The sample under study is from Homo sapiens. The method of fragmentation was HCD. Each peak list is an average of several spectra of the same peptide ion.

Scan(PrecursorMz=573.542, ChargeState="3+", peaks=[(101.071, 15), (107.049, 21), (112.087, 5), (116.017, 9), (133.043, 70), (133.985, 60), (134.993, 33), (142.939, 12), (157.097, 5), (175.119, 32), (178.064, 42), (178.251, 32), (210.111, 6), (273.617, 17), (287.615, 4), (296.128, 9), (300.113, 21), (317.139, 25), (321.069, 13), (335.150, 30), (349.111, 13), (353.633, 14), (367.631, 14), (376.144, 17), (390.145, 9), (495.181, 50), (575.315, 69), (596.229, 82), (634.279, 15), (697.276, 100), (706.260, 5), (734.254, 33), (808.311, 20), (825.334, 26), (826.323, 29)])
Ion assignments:
- 175.12: y1
- 335.15: y2
- 495.18: y3
- 596.23: y4
- 697.28: y5
- 825.33: y6
- 317.14: b2
- 287.62: b4++
- 734.25: b5
- 367.63: b5++
- 808.31: y6-NH3
- 300.11: b2-NH3
- 133.04: a1
- 706.26: a5
- 321.07: int C[Carbamidomethyl]C[Carbamidomethyl]
- 390.15: int C[Carbamidomethyl]QT
- 101.07: immonium Q
- 112.09: immonium R-NH3
Match: C[Carbamidomethyl]RPC[Carbamidomethyl]C[Carbamidomethyl]C[Carbamidomethyl]QTTC[Carbamidomethyl]C[Carbamidomethyl]R, probability 0.99
Organism: Homo sapiens; Order not shown by the fragments: C1-R2, P3-C4